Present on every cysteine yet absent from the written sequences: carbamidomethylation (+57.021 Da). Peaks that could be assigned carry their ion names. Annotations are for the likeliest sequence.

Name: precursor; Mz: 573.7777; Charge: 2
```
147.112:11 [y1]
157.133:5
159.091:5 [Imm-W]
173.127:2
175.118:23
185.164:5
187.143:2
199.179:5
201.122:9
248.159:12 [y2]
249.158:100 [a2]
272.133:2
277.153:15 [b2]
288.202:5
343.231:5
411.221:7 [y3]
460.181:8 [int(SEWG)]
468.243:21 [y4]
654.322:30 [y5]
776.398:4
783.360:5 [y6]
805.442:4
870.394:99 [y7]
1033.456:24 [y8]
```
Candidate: LYSEWGYTK
Confidence: 99%
PTMs: none
Theoretical neutral mass: 1145.5393 Da
Bonds covered: 8 of 8
Precursor neutral mass: 1145.541 Da
Residues the ladder does not order: none

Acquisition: Digestion of the proteins employed trypsin. MS instrument: Q Exactive.